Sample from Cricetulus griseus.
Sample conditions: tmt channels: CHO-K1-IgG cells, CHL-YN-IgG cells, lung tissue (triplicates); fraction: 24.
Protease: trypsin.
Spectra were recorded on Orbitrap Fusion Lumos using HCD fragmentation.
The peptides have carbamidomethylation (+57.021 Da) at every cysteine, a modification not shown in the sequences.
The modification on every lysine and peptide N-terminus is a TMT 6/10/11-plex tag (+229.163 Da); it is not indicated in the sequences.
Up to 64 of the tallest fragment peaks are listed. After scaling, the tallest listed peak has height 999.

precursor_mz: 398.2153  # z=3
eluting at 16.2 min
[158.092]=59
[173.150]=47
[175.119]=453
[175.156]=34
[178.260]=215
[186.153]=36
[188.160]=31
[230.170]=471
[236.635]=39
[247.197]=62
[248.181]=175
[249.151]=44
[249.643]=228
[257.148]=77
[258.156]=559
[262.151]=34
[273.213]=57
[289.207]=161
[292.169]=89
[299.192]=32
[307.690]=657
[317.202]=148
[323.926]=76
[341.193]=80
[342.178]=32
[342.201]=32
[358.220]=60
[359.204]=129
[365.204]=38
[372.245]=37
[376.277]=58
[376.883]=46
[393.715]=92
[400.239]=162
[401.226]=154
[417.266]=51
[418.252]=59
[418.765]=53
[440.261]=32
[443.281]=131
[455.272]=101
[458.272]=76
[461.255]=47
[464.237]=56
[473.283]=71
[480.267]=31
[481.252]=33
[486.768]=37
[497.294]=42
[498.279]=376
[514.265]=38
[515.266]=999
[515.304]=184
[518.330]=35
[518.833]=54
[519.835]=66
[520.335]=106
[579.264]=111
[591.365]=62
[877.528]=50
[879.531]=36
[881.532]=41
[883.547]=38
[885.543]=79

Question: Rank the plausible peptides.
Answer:
1. SM[+15.9949]DVPSRR	0.99

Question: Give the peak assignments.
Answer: 158.092 y1-NH3, 175.119 y1, 230.170 intact tag, 249.151 y4-H2O++, 249.643 y4-NH3++, 258.156 y4++, 289.207 a1, 307.690 y5++, 317.202 b1, 341.193 int. PSR, 365.204 y6++, 376.883 precursor-CH4SO+++, 400.239 y3-H2O, 401.226 y3-NH3, 418.252 y3, 440.261 int. VPSR, 464.237 b2, 497.294 y4-H2O, 498.279 y4-NH3, 515.266 b3-CH4SO, 515.304 y4, 579.264 b3